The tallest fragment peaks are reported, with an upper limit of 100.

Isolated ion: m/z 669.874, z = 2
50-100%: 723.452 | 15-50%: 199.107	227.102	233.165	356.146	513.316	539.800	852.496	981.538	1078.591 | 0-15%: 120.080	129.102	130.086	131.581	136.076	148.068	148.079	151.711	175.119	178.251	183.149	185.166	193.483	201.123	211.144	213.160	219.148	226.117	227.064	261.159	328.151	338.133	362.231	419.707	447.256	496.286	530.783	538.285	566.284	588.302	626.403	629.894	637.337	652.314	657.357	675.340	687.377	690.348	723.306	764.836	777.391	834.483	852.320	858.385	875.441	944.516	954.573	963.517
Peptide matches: {"FLPEEPLPLQR": "secure"}
Modifications: none; Formula: C63H99N15O17; Theoretical neutral mass: 1337.7343 Da; Bond coverage: 7 of 10; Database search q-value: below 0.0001; From protein: MICOS complex subunit MIC27 (moma-1, Q21154); Organism: Caenorhabditis elegans; Order taken from the database: F1-L2, P8-Q10
Fragment ions:
120.08  imm(F)
175.12  y1
183.15  int(LP-28)
199.11  int(PE-28)
211.14  int(LP)
227.10  int(PE)
233.17  a2
261.16  b2
338.13  int(PEE-18)
356.15  int(PEE)
362.23  y6^2
496.29  y4-17
513.32  y4
539.80  y9^2
566.28  int(PEEPL)
626.40  y5
723.45  y6
834.48  y7-18
852.50  y7
981.54  y8
1078.59  y9

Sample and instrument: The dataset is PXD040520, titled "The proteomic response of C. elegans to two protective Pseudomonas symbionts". Sampled organism(s): Caenorhabditis elegans. The study asks how two protective Pseudomonas isolates from the natural C. elegans microbiota change the host proteome. Wild-type worms were raised on peptone-free medium plates with lawns of P. lurida MYb11, P. fluorescens MYb115 or the control E. coli OP50, and were harvested as young adults, with four biological replicates per diet. Recorded for this sample: material: whole body; genotype: wild type; treatment: Escherichia coli OP50 (control); time: 12 h post L4 (young adult); medium: peptone-free medium plates. Protein cleavage by trypsin. Acquired on Orbitrap Fusion Lumos with HCD.